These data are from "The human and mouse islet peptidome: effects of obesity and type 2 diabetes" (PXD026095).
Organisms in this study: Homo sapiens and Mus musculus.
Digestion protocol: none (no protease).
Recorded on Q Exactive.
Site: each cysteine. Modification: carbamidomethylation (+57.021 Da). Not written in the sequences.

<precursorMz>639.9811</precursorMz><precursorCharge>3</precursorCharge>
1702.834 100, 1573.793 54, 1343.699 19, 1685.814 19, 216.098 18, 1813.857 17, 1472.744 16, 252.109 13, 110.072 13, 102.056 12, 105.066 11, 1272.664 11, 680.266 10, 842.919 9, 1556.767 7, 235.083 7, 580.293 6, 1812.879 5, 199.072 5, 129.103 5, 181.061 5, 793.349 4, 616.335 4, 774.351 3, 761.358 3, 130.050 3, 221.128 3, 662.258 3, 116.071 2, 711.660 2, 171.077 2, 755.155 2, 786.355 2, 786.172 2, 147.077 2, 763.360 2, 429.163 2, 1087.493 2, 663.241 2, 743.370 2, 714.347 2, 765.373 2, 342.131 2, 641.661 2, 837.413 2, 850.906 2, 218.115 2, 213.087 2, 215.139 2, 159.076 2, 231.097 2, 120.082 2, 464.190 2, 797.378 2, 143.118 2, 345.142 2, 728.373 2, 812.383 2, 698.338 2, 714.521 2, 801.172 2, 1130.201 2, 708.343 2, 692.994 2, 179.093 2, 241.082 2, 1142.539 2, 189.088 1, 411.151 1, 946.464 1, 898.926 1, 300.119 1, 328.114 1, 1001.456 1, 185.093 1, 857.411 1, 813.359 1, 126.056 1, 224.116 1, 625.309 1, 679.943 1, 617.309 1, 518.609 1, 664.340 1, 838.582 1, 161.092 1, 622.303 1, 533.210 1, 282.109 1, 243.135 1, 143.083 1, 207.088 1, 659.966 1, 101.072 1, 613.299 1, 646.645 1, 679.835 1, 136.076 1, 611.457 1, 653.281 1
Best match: SQETEALGRSQDRLEAQ (0.99)
Bond coverage: 10 of 16
Peak labels: 101.072 is imm. Q; 102.056 is imm. E; 130.050 is y1-NH3; 147.077 is y1; 199.072 is b2-NH3; 213.087 is internal ET-H2O; 215.139 is internal LE-CO; 216.098 is b2; 218.115 is y2; 231.097 is internal ET; 243.135 is internal LE; 328.114 is b3-NH3; 345.142 is b3; 429.163 is b4-NH3; 580.293 is y10^2+; 616.335 is y5; 714.347 is y6-NH3; 728.373 is y13-NH3^2+; 842.919 is y15-H2O^2+; 850.906 is b15^2+; 946.464 is y8; 1142.539 is y10-NH3; 1272.664 is y11; 1343.699 is y12; 1472.744 is y13; 1556.767 is y14-NH3; 1573.793 is y14; 1685.814 is y15-NH3; 1702.834 is y15; 1812.879 is y16-H2O; 1813.857 is y16-NH3